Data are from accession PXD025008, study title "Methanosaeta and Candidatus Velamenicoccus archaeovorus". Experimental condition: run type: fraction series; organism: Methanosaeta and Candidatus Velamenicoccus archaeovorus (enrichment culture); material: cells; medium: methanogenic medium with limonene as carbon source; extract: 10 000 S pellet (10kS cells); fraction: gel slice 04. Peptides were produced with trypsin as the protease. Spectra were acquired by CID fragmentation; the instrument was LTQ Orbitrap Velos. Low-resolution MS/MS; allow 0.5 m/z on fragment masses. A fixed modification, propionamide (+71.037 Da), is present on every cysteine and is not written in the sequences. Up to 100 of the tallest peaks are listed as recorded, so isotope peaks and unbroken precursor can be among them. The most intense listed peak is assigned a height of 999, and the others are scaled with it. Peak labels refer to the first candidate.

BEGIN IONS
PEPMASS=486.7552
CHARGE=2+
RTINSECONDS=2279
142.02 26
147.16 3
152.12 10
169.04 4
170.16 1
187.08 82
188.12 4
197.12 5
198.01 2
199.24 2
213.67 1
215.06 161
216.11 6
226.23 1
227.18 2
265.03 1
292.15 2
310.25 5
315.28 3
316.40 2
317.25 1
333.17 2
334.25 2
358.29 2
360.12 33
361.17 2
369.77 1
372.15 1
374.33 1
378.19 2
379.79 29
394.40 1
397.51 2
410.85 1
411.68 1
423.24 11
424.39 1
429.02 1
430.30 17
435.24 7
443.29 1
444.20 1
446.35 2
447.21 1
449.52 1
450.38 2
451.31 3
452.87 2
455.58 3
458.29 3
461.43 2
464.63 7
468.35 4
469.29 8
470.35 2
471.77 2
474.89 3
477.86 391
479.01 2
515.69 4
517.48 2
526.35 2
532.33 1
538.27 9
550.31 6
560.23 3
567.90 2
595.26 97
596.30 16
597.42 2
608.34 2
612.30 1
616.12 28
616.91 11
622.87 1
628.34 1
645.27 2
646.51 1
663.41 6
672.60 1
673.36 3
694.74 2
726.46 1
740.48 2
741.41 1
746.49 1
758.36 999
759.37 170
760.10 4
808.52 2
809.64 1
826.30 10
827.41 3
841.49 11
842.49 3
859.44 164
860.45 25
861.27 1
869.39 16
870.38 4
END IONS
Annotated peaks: 595.26 [y5], 758.36 [y6 +Y], 379.79 [y6++], 859.44 [y7 +T], 215.06 [b2 +IT], 360.12 [b3-H2O], 187.08 [a2], 477.86 [precursor-H2O++], 361.17 [b3-H2O isotope], 596.30 [y5 isotope], 759.37 [y6 isotope], 860.45 [y7 isotope]
Best hit: ITYGDLYK
ID confidence: 0.99
Other contenders: n/a
Modified residues: none
Molecular formula: C46H69N9O14
Mass error: -0.6 ppm
Explained intensity: 86%
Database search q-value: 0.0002
Neutral mass: 971.496 Da